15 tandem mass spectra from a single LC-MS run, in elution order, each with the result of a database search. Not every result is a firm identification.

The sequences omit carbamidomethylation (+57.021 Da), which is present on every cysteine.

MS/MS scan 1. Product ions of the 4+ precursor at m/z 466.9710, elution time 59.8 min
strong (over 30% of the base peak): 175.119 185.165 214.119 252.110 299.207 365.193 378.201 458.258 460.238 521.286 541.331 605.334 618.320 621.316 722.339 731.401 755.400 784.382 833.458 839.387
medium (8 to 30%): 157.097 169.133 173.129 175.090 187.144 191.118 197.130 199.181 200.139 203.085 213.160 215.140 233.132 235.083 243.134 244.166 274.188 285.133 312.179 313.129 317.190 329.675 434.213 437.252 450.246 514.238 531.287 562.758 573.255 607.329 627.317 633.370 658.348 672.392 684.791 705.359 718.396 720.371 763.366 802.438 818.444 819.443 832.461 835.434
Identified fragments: 175.119 -> y1 | 450.246 -> y4 | 521.286 -> y5 | 658.348 -> y6 | 329.675 -> y6 2+ | 755.400 -> y7 | 378.201 -> y7 2+ | 365.193 -> b3 | 607.329 -> b5 | 722.339 -> b6 | 434.213 -> y8-NH3 2+ | 562.758 -> y10-H2O 2+ | 684.791 -> y12-H2O 2+ | 200.139 -> a2
Candidate: INHLEDEEEPHAFAGR isolated at M+1
Chance of being right: 99%
Molecular formula: C80H118N24O28
Monoisotopic mass: 1862.8547 Da

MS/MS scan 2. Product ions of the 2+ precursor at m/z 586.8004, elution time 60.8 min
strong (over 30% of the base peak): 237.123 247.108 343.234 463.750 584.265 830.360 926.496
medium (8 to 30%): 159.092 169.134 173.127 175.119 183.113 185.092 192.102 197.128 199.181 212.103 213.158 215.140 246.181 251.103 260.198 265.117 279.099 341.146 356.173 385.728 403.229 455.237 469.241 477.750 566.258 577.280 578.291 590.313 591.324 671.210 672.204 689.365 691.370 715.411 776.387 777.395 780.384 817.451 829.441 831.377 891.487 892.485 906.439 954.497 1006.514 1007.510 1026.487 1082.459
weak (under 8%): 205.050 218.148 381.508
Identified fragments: 246.181 -> y2 | 343.234 -> y3 | 829.441 -> y7 | 926.496 -> y8 | 463.750 -> y8 2+ | 247.108 -> b2 | 830.360 -> b7 | 1026.487 -> b9 | 455.237 -> y8-NH3 2+ | 578.291 -> parent-NH3 2+ | 341.146 -> internal PNE | 469.241 -> internal PNEK | 584.265 -> internal PNEKD
Candidate: (+27.99)-AFPNEKDPVK
Chance of being right: 75%

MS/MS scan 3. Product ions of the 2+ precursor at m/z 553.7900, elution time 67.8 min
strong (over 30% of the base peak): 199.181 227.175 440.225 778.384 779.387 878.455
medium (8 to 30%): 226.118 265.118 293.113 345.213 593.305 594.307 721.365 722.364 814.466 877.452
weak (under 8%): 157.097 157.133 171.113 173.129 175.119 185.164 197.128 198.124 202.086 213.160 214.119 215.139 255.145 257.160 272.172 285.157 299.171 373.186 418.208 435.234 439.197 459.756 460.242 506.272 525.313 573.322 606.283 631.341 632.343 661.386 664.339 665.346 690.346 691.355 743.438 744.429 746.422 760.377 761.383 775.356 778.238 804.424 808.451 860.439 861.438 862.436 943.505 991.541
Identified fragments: 345.213 -> y3 | 460.242 -> y4 | 573.322 -> y5 | 743.438 -> y7 | 814.466 -> y8 | 943.505 -> y9 | 293.113 -> b2 | 265.118 -> a2
Candidate: YEAGIIDPTK
Chance of being right: 85%
Molecular formula: C50H79N11O17
Monoisotopic mass: 1105.5655 Da

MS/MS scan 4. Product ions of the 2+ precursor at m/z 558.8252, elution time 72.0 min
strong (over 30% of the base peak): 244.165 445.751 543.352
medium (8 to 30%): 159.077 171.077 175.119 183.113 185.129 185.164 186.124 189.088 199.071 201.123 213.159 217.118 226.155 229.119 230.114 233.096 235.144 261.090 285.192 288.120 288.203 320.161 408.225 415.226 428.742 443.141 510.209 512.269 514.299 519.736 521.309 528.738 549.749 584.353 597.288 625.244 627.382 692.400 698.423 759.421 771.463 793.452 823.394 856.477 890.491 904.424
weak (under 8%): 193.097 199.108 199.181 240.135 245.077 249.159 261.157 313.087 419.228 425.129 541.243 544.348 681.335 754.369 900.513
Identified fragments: 230.114 -> y2 | 415.226 -> y4 | 514.299 -> y5 | 627.382 -> y6 | 698.423 -> y7 | 320.161 -> b3 | 419.228 -> b4
Candidate: VGYVAIVGKPN
Chance of being right: 90%
Molecular formula: C52H85N13O14
Monoisotopic mass: 1115.6339 Da

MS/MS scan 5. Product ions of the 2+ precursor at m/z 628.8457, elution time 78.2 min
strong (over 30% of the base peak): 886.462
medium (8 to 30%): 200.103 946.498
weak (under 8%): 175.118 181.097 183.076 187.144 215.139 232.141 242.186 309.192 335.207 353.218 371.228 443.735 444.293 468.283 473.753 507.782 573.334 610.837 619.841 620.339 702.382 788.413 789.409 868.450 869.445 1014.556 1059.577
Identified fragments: 175.118 -> y1 | 232.141 -> y2 | 444.293 -> y4 | 573.334 -> y5 | 702.382 -> y6 | 789.409 -> y7 | 886.462 -> y8 | 443.735 -> y8 2+ | 1014.556 -> y9 | 507.782 -> y9 2+ | 371.228 -> b3 | 468.283 -> b4 | 868.450 -> y8-H2O | 353.218 -> b3-H2O | 215.139 -> a2 | 619.841 -> parent-H2O 2+ | 242.186 -> internal LK | 620.339 -> parent-H2O 2+ isotope
Candidate: (+27.99)-TLKPSEELVGR
Chance of being right: 90%
Molecular formula: C54H93N15O19
Monoisotopic mass: 1255.6772 Da

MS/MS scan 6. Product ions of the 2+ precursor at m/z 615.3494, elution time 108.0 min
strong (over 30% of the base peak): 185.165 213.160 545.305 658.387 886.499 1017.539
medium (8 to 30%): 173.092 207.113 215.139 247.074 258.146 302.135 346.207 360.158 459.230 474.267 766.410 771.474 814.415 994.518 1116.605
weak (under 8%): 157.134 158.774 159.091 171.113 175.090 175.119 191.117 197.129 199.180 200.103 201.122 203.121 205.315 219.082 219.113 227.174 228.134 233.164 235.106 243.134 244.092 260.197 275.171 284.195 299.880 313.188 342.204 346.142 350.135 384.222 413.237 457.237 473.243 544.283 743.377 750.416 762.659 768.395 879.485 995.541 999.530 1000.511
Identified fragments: 275.171 -> y2 | 346.207 -> y3 | 474.267 -> y4 | 545.305 -> y5 | 658.387 -> y6 | 771.474 -> y7 | 886.499 -> y8 | 1017.539 -> y9 | 1116.605 -> y10 | 213.160 -> b2 | 459.230 -> b4 | 258.146 -> y2-NH3 | 457.237 -> y4-NH3 | 999.530 -> y9-H2O | 1000.511 -> y9-NH3 | 185.165 -> a2 | 199.180 -> internal IL-CO | 200.103 -> internal AQ | 219.082 -> internal MD-CO | 227.174 -> internal IL | 247.074 -> internal MD | 313.188 -> internal LAQ | 342.204 -> internal DIL | 346.142 -> internal VMD | 360.158 -> internal MDI | 384.222 -> internal LAQA | 413.237 -> internal DILA | 473.243 -> internal MDIL
Candidate: IVMDILAQAQK
Chance of being right: 99%
Molecular formula: C54H96N14O16S
Monoisotopic mass: 1228.6849 Da

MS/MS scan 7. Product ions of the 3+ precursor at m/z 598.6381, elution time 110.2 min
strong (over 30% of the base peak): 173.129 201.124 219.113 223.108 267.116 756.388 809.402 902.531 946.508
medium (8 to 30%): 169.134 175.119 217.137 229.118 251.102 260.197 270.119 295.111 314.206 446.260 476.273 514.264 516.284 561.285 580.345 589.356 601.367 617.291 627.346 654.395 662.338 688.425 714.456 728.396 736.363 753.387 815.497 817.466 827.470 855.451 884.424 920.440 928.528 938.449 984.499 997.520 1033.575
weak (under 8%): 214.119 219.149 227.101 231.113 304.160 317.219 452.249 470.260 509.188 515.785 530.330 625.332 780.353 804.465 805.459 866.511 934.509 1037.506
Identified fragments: 260.197 -> y2 | 317.219 -> y3 | 446.260 -> y4 | 561.285 -> y5 | 662.338 -> y6 | 809.402 -> y7 | 938.449 -> y8 | 1037.506 -> y9 | 514.264 -> b4 | 627.346 -> b5 | 756.388 -> b6 | 855.451 -> b7 | 984.499 -> b8 | 920.440 -> y8-H2O | 728.396 -> a6
Candidate: IRDELEVEFTDEGIK isolated at M+1
Chance of being right: 99%
Molecular formula: C78H125N19O29
Monoisotopic mass: 1791.8891 Da

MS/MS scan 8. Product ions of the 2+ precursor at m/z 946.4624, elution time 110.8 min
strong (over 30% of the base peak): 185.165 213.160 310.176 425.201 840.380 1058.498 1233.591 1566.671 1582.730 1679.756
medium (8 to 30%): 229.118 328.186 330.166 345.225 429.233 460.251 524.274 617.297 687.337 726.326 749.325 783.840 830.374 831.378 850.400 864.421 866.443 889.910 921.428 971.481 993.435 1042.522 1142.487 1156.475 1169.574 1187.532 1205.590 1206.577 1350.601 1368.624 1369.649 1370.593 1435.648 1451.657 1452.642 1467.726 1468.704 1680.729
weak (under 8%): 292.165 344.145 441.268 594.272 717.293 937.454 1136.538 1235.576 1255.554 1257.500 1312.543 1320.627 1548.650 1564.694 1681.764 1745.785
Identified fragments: 310.176 -> y2 | 425.201 -> y3 | 524.274 -> y4 | 687.337 -> y5 | 850.400 -> y6 | 921.428 -> y7 | 1058.498 -> y8 | 1187.532 -> y9 | 594.272 -> y9 2+ | 1350.601 -> y10 | 1451.657 -> y11 | 726.326 -> y11 2+ | 1566.671 -> y12 | 783.840 -> y12 2+ | 1679.756 -> y13 | 840.380 -> y13 2+ | 889.910 -> y14 2+ | 213.160 -> b2 | 441.268 -> b4 | 971.481 -> b8 | 1042.522 -> b9 | 1205.590 -> b10 | 1368.624 -> b11 | 1467.726 -> b12 | 1582.730 -> b13 | 1745.785 -> b14 | 292.165 -> y2-H2O | 1548.650 -> y12-H2O | 831.378 -> y13-H2O 2+ | 185.165 -> a2 | 937.454 -> parent-H2O 2+ | 229.118 -> internal ID | 328.186 -> internal VID | 330.166 -> internal IDT | 429.233 -> internal VIDT
Candidate: IVIDTYEHAYYVDYK
Chance of being right: 99%
Molecular formula: C90H126N18O27
Monoisotopic mass: 1890.9040 Da

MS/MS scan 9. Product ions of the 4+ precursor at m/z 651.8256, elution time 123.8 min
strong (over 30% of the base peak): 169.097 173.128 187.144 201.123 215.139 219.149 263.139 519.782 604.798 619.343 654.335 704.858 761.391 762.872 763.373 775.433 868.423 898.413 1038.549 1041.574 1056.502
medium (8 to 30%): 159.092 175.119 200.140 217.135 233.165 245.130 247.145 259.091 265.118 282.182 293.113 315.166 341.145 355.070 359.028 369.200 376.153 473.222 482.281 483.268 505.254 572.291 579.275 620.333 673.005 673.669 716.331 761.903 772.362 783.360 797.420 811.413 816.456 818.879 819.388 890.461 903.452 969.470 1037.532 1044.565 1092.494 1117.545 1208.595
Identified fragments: 175.119 -> y1 | 483.268 -> y4 | 620.333 -> y5 | 1038.549 -> y9 | 519.782 -> y9 2+ | 293.113 -> b2 | 716.331 -> b5 | 783.360 -> b12 2+ | 265.118 -> a2
Candidate: YEFLYHEYLAHVPLHAHPNPR isolated at M+1
Chance of being right: 55%

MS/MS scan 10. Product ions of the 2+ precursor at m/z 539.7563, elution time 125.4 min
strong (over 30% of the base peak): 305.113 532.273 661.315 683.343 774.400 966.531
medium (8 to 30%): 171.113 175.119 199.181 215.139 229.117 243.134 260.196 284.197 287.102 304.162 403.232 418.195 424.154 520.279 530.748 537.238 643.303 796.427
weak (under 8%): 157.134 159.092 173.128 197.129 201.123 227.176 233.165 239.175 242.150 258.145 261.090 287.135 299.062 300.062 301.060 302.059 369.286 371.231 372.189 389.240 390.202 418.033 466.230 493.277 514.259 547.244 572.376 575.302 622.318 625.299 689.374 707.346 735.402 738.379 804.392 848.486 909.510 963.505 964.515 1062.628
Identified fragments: 175.119 -> y1 | 304.162 -> y2 | 403.232 -> y3 | 532.273 -> y4 | 661.315 -> y5 | 774.400 -> y6 | 305.113 -> b2 | 418.195 -> b3 | 547.244 -> b4 | 287.135 -> y2-NH3 | 514.259 -> y4-H2O | 643.303 -> y5-H2O | 287.102 -> b2-H2O | 390.202 -> a3 | 530.748 -> parent-H2O 2+ | 201.123 -> internal EV-CO | 215.139 -> internal LE-CO | 229.117 -> internal EV | 243.134 -> internal LE
Candidate: (+27.99)-EFLEEVER
Chance of being right: 85%
Molecular formula: C47H71N11O18
Monoisotopic mass: 1077.4979 Da

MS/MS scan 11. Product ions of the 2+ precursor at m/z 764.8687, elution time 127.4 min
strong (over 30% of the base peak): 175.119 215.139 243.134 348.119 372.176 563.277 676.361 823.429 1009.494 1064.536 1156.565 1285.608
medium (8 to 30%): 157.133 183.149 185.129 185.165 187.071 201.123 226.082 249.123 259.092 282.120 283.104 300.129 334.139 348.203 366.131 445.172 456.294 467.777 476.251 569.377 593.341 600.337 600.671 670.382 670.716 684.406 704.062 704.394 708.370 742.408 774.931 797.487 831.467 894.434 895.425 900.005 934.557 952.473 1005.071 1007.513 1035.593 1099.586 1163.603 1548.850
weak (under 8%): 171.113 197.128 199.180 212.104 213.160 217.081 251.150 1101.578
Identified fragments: 175.119 -> y1 | 476.251 -> y4 | 563.277 -> y5 | 676.361 -> y6 | 823.429 -> y7 | 952.473 -> y8 | 1009.494 -> y9 | 1156.565 -> y10 | 1285.608 -> y11 | 243.134 -> b2 | 372.176 -> b3 | 215.139 -> a2 | 187.071 -> internal GE | 201.123 -> internal LS | 259.092 -> internal EE | 334.139 -> internal EFG
Candidate: LEEFGEFLSTAER isolated at M+1
Chance of being right: 99%
Molecular formula: C68H102N16O24
Monoisotopic mass: 1526.7253 Da

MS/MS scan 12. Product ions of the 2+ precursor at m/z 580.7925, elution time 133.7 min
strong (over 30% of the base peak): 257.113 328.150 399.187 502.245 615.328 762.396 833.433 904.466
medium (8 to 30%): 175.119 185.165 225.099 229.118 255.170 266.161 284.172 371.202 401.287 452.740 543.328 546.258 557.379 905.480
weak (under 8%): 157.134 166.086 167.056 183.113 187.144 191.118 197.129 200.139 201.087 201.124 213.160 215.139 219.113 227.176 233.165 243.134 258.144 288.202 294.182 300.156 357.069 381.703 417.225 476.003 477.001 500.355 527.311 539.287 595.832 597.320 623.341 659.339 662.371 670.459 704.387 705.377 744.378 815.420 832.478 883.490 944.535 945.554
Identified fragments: 284.172 -> y2 | 371.202 -> y3 | 502.245 -> y4 | 615.328 -> y5 | 762.396 -> y6 | 381.703 -> y6 2+ | 833.433 -> y7 | 904.466 -> y8 | 452.740 -> y8 2+ | 257.113 -> b2 | 328.150 -> b3 | 399.187 -> b4 | 546.258 -> b5 | 659.339 -> b6 | 266.161 -> y2-H2O | 597.320 -> y5-H2O | 815.420 -> y7-H2O | 229.118 -> a2 | 300.156 -> a3 | 191.118 -> internal AF-CO | 219.113 -> internal AF | 225.099 -> internal SH
Candidate: (+27.99)-DLAAFIMSHK
Chance of being right: 90%
Molecular formula: C52H81N13O15S
Monoisotopic mass: 1159.5696 Da

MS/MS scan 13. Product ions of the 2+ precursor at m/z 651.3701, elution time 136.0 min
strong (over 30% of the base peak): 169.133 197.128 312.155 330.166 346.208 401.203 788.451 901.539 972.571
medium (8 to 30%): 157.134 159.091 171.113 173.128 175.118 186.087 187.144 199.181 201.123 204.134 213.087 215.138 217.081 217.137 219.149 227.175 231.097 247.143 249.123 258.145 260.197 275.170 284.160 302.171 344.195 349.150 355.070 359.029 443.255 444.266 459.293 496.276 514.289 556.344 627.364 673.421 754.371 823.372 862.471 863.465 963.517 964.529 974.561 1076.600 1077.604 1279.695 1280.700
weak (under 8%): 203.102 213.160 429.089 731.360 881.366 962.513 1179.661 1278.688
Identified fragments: 275.170 -> y2 | 346.208 -> y3 | 459.293 -> y4 | 673.421 -> y6 | 788.451 -> y7 | 901.539 -> y8 | 972.571 -> y9 | 231.097 -> b2 | 330.166 -> b3 | 401.203 -> b4 | 514.289 -> b5 | 258.145 -> y2-NH3 | 213.087 -> b2-H2O | 312.155 -> b3-H2O | 496.276 -> b5-H2O | 203.102 -> a2 | 302.171 -> a3 | 171.113 -> internal VA | 173.128 -> internal TV-CO | 187.144 -> internal TI-CO | 197.128 -> internal TI-H2O | 199.181 -> internal IL-CO | 201.123 -> internal TV | 215.138 -> internal TI | 217.081 -> internal DT | 227.175 -> internal IL
Candidate: (+27.99)-TTVAIDTILAQK
Chance of being right: 90%
Molecular formula: C57H100N14O20
Monoisotopic mass: 1300.7238 Da

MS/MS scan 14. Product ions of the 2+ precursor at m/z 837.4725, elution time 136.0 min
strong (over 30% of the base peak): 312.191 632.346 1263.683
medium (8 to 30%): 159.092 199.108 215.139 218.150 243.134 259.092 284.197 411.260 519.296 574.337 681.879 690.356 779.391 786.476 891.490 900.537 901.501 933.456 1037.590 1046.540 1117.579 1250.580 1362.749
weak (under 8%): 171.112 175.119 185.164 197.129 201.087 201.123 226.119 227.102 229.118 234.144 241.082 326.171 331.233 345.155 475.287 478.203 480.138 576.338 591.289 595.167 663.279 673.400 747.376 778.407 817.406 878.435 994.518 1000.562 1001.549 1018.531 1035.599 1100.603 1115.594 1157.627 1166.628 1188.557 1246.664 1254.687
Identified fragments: 218.150 -> y2 | 331.233 -> y3 | 574.337 -> y5 | 673.400 -> y6 | 786.476 -> y7 | 900.537 -> y8 | 1037.590 -> y9 | 519.296 -> y9 2+ | 1166.628 -> y10 | 1263.683 -> y11 | 632.346 -> y11 2+ | 1362.749 -> y12 | 681.879 -> y12 2+ | 199.108 -> b2 | 312.191 -> b3 | 411.260 -> b4 | 1001.549 -> b9 | 1100.603 -> b10 | 1157.627 -> b11 | 201.123 -> y2-NH3 | 1246.664 -> y11-NH3 | 171.112 -> a2 | 284.197 -> a3 | 197.129 -> internal VP | 227.102 -> internal PE | 326.171 -> internal VPE | 478.203 -> internal PEHN | 591.289 -> internal PEHNI | 690.356 -> internal PEHNIV | 159.092 -> imm(W)
Candidate: (+27.99)-AVIVPEHNIVGWLAK
Chance of being right: 85%
Molecular formula: C79H124N20O20
Monoisotopic mass: 1672.9301 Da

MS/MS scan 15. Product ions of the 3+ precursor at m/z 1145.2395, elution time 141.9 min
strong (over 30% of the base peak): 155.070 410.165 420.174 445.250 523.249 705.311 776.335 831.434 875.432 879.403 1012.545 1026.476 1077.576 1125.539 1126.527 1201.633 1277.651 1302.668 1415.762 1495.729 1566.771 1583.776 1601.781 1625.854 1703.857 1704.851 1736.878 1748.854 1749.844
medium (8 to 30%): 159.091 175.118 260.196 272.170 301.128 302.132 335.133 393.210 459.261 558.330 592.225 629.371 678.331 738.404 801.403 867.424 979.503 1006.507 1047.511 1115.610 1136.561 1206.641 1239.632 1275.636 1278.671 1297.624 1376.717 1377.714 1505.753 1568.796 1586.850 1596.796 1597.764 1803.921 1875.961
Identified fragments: 260.196 -> y2 | 1077.576 -> y10 | 1206.641 -> y11 | 1277.651 -> y12 | 1376.717 -> y13 | 1596.796 -> y15 | 1601.781 -> y30 2+ | 302.132 -> b3 | 1377.714 -> y13 isotope
Candidate: TEALMSGYDEAILLNSQGYVAEGSGENIFIIK isolated at M+1
Chance of being right: 85%
Molecular formula: C152H238N36O52S
Monoisotopic mass: 3431.6807 Da

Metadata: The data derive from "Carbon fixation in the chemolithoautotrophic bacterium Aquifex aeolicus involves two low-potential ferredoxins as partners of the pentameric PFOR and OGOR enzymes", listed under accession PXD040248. Species: Aquifex aeolicus. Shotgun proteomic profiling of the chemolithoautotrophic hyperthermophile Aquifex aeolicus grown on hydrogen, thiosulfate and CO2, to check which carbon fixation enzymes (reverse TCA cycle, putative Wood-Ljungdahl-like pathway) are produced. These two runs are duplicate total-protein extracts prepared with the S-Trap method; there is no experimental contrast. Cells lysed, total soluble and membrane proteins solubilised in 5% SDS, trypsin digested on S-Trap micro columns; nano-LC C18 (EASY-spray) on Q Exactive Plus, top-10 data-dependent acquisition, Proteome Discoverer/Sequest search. Experimental condition: strain: VF5; material: cells; medium: SME mineral medium with thiosulfate under H2/CO2; time: late exponential phase; extract: total protein extract (5% SDS), S-Trap digestion. Digestion protease: trypsin. Fragmentation = HCD.